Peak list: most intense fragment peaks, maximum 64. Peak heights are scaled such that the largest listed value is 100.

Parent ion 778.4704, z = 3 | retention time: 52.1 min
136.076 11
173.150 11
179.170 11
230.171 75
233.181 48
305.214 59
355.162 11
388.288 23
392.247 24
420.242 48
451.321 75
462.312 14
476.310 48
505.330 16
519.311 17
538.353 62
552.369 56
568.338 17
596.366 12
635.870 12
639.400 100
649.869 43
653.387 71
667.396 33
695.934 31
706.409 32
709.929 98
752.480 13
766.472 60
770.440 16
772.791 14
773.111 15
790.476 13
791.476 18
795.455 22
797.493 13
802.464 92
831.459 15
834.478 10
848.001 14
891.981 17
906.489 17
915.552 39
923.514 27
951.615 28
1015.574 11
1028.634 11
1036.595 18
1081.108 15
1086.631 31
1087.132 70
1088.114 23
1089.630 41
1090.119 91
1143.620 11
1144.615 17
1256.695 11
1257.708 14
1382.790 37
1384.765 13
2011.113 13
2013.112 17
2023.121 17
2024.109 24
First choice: (tmtpro)-DVK(tmtpro)PE(me)NLLYTSK(tmtpro) (fairly confident, 90%)
Modified residues: a TMTpro tag on the N-terminus, a TMTpro tag on K3, methylation on E5 and a TMTpro tag on K12; Precursor error: +3.0 ppm; Share of listed intensity explained: 47%; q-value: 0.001; Observed mass: 2332.389 Da
What each peak is:
136.076 11 immonium Y
173.150 11 n/a
179.170 11 n/a
230.171 75 n/a
233.181 48 n/a
305.214 59 tag ion
355.162 11 internal PE(me)N
388.288 23 n/a
392.247 24 a1
420.242 48 b1
451.321 75 y1
462.312 14 n/a
476.310 48 b3²⁺
505.330 16 n/a
519.311 17 b2
538.353 62 y2
552.369 56 n/a
568.338 17 n/a
596.366 12 b5²⁺
635.870 12 n/a
639.400 100 y3
649.869 43 n/a
653.387 71 b6²⁺
667.396 33 n/a
695.934 31 n/a
706.409 32 n/a
709.929 98 b7²⁺
752.480 13 n/a
766.472 60 b8²⁺
770.440 16 n/a
772.791 14 precursor-NH3³⁺
773.111 15 n/a
790.476 13 n/a
791.476 18 n/a
795.455 22 n/a
797.493 13 n/a
802.464 92 y4
831.459 15 n/a
834.478 10 n/a
848.001 14 b9²⁺
891.981 17 n/a
906.489 17 n/a
915.552 39 y5
923.514 27 n/a
951.615 28 b3
1015.574 11 n/a
1028.634 11 y6
1036.595 18 n/a
1081.108 15 n/a
1086.631 31 n/a
1087.132 70 n/a
1088.114 23 n/a
1089.630 41 n/a
1090.119 91 n/a
1143.620 11 n/a
1144.615 17 n/a
1256.695 11 n/a
1257.708 14 n/a
1382.790 37 y9
1384.765 13 n/a
2011.113 13 n/a
2013.112 17 n/a
2023.121 17 n/a
2024.109 24 n/a

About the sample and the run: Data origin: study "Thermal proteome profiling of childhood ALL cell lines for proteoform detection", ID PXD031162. Sample source (organism): Homo sapiens. Cells heated 3 min at 8 temperatures (41–63 °C), freeze-thaw lysis, soluble fraction digested with Lys-C/trypsin, TMTpro 16-plex labeled (two cell lines per set), HiRIEF fractionation (pI 3-10), nanoLC C18 on Q Exactive HF, DDA top5 HCD. The peptides result from digestion with trypsin. Data were collected with HCD fragmentation on Q Exactive HF.